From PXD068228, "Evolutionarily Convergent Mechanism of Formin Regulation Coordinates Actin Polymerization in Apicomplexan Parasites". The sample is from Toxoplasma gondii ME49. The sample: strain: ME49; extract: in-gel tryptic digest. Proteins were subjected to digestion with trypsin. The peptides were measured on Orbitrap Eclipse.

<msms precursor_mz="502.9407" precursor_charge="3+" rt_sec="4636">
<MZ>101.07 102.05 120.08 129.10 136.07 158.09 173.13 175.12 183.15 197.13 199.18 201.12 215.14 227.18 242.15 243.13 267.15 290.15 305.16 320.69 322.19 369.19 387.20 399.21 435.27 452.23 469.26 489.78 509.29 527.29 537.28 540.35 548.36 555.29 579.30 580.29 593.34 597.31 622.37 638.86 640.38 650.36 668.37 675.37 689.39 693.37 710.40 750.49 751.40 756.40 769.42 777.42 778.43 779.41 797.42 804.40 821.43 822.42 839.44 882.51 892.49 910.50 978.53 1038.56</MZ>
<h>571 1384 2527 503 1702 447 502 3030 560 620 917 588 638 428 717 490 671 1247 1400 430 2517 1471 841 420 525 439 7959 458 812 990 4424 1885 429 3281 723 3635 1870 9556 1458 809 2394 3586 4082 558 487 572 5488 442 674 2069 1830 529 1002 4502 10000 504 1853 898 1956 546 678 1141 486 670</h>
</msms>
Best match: ETRPALELQFFR (high)
Modified residues: none
Theoretical neutral mass: 1505.7991 Da
Precursor mass error: +0.8 ppm
Matched intensity: 80%
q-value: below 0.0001
Protein: NUP210 Ig-like domain-containing protein (TGME49_297745, S8GJZ6)
Protein positions: 1773-1784
Taxon: Toxoplasma gondii
Precursor neutral mass: 1505.800 Da
Residues whose order the peaks leave open: P4-A5
Ion assignments: 175.12 (y1) | 322.19 (y2) | 469.26 (y3) | 597.31 (y4) | 710.40 (y5) | 839.44 (y6) | 638.86 (y10++) | 689.39 (y11++) | 387.20 (b3) | 555.29 (b5) | 668.37 (b6) | 797.42 (b7) | 399.21 (b7++) | 910.50 (b8) | 1038.56 (b9) | 158.09 (y1-NH3) | 305.16 (y2-NH3) | 452.23 (y3-NH3) | 579.30 (y4-H2O) | 580.29 (y4-NH3) | 693.37 (y5-NH3) | 821.43 (y6-H2O) | 822.42 (y6-NH3) | 369.19 (b3-H2O) | 537.28 (b5-H2O) | 650.36 (b6-H2O) | 779.41 (b7-H2O) | 892.49 (b8-H2O) | 102.05 (a1) | 527.29 (a5) | 640.38 (a6) | 769.42 (a7) | 882.51 (a8) | 215.14 (int(LE-CO)) | 242.15 (int(LQ)) | 243.13 (int(LE)) | 101.07 (Imm-Q) | 120.08 (Imm-F)